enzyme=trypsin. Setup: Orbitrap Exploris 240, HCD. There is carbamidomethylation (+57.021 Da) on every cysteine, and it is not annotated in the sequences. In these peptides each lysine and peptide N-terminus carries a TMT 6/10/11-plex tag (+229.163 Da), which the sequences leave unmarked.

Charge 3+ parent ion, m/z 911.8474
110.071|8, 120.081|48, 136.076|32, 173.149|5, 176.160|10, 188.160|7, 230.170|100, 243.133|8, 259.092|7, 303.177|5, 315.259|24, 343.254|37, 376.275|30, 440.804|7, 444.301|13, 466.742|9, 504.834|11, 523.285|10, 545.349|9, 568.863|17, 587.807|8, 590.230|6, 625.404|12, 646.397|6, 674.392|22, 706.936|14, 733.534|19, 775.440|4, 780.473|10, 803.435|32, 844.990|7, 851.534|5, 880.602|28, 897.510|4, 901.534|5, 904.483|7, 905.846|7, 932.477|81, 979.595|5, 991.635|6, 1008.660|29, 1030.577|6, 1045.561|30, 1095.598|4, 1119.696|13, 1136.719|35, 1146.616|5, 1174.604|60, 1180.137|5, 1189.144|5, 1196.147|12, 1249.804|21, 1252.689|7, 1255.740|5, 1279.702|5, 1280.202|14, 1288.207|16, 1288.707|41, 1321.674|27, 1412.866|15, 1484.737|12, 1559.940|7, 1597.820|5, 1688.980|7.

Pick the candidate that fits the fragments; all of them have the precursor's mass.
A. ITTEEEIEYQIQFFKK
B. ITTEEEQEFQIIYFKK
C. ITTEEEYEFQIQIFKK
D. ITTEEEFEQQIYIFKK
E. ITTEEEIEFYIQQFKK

Best fit: E

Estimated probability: 99%
Ion assignments: 120.081 imm F; 136.076 imm Y; 230.170 tag ion; 243.133 internal-EI; 259.092 internal-EE; 315.259 a_1; 343.254 b_1; 376.275 y_1; 440.804 y_3^2; 444.301 b_2; 504.834 y_4^2; 545.349 b_3; 568.863 y_5^2; 625.404 y_6^2; 646.397 a_4; 674.392 b_4; 706.936 y_7^2; 733.534 y_2; 775.440 a_5; 780.473 y_8^2; 803.435 b_5; 844.990 y_9^2; 880.602 y_3; 901.534 y_10^2; 904.483 a_6; 905.846 p-H2O^3; 932.477 b_6; 991.635 y_4-NH3; 1008.660 y_4; 1030.577 y_12^2; 1045.561 b_7; 1119.696 y_5-NH3; 1136.719 y_5; 1146.616 a_8; 1174.604 b_8; 1196.147 y_15^2; 1249.804 y_6; 1321.674 b_9; 1412.866 y_7; 1484.737 b_10; 1559.940 y_8; 1597.820 b_11; 1688.980 y_9